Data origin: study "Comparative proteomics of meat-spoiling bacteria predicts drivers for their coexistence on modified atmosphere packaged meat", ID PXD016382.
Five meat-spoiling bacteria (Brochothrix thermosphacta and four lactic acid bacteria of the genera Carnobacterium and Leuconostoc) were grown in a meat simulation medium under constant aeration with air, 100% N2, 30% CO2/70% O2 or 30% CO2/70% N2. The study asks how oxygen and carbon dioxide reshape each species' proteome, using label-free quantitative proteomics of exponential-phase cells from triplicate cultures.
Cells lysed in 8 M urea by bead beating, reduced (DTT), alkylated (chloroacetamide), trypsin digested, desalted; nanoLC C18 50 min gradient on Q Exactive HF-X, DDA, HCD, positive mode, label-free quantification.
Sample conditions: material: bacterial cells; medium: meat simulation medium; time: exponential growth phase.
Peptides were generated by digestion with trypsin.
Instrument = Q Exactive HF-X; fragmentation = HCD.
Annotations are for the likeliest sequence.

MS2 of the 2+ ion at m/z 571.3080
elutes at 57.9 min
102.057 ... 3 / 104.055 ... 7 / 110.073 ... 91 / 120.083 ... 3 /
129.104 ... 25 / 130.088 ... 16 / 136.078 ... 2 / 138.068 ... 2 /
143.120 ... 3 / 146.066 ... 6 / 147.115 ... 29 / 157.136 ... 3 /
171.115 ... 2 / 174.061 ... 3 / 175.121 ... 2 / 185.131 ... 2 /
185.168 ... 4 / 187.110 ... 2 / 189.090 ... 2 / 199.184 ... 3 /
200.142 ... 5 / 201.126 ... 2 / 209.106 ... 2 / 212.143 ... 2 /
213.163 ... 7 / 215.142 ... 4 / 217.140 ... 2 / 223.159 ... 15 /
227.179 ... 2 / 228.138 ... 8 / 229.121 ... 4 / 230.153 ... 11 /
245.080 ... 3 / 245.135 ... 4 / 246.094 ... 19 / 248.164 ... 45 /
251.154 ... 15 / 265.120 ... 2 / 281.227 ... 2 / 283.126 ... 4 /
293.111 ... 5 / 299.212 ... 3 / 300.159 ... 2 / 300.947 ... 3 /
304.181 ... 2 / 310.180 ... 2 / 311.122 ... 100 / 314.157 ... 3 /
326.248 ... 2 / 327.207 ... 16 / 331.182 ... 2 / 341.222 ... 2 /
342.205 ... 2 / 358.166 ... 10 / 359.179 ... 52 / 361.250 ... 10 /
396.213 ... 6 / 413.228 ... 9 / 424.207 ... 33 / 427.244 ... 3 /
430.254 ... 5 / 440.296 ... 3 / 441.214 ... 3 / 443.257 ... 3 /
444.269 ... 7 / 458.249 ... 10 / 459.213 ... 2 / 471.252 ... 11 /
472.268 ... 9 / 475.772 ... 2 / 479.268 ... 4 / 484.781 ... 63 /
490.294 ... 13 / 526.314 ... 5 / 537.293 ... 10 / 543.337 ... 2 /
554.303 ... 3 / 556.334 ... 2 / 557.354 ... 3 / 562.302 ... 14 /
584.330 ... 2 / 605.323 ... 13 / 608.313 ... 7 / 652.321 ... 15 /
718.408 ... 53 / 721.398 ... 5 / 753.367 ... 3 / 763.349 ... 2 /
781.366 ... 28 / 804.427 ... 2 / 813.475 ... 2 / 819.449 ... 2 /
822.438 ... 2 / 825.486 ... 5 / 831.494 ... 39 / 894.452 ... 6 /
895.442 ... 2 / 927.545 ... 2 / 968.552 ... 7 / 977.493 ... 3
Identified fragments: b2 311.122 | imm H 110.073 | y8²⁺ 484.781 | y6 718.408 | y2 248.164 | y7 831.494 | b3 424.207 | y1 147.115 | b6 781.366 | y1-H2O 129.104 | y1-NH3 130.088 | HI-CO internal 223.159 | b5 652.321 | HI internal 251.154 | parent-H2O²⁺ 562.302 | y4 490.294 | y5 605.323 | y2-H2O 230.153 | ILDE internal 471.252 | LDE internal 358.166 | b4 537.293 | y3 361.250 | imm M 104.055 | y8 968.552 | a3 396.213 | a1 146.066 | b7 894.452 | b2-H2O 293.111 | HILD internal 479.268 | IT internal 215.142 | a2 283.126 | LD internal 229.121 | DE internal 245.080 | b1 174.061 | IL-CO internal 199.184 | a6 753.367 | b8-H2O 977.493 | imm E 102.057 | b6-H2O 763.349 | y8-H2O²⁺ 475.772 | IL internal 227.179 | ILD internal 342.205 | DEIT internal 459.213 | LD-CO internal 201.126
Peptide: (+42.01)-MHILDEITK - 0.99
Mods: acetylation on the N-terminus; Mass error: +14.5 ppm; Matched intensity: 74%; Cleavages seen: 8 of 8; Observed mass: 1140.601 Da